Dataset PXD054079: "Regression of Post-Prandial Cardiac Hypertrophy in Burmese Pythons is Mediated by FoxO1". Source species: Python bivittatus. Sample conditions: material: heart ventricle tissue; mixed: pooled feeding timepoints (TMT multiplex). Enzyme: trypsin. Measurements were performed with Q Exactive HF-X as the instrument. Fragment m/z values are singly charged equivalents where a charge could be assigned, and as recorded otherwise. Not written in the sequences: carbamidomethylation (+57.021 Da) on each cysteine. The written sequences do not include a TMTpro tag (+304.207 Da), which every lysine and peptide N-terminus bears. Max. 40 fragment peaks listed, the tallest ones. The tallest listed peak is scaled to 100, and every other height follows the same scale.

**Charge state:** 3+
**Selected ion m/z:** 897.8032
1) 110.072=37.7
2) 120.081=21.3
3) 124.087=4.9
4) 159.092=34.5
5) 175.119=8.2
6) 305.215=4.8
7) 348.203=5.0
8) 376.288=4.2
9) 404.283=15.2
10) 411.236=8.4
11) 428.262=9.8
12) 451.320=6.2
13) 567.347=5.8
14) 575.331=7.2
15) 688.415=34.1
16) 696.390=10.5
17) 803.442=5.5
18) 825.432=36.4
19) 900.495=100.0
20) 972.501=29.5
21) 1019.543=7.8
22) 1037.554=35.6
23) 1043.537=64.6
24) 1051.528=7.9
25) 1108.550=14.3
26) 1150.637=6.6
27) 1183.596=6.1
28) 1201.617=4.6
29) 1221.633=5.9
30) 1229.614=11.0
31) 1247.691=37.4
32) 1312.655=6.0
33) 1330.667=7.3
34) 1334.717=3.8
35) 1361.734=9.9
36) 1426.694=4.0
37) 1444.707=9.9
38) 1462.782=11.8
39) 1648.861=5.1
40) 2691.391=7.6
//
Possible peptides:
#1 VYEEFAWTNPLHPDIFPGVR (confidence 0.99)
PTMs: only the fixed ones
Chemical formula: C122[13C]7H184N28[15N]2O33
Calculated monoisotopic mass: 2690.3818 Da
Error: +2.2 ppm
Source protein: Sphingosine-1-phosphate lyase 1 (SGPL1, A0A9F5IPZ2)
Residues: 170-189
Measured neutral mass: 2690.388 Da
Order not shown by the fragments: P17-V19
Peaks accounted for: 110.072 = imm(H) | 120.081 = imm(F) | 159.092 = imm(W) | 175.119 = y1 | 305.215 = whole tag | 348.203 = PLH internal | 376.288 = a1 | 404.283 = b1 | 411.236 = y4-NH3 | 428.262 = y4 | 567.347 = b2 | 575.331 = y5 | 688.415 = y6 | 696.390 = b3 | 803.442 = y7 | 825.432 = b4 | 900.495 = y8 | 972.501 = b5 | 1019.543 = y9-H2O | 1037.554 = y9 | 1043.537 = b6 | 1150.637 = y10 | 1201.617 = a7 | 1229.614 = b7 | 1247.691 = y11 | 1312.655 = b8-H2O | 1330.667 = b8 | 1361.734 = y12 | 1426.694 = b9-H2O | 1444.707 = b9 | 1462.782 = y13 | 1648.861 = y14 | 2691.391 = p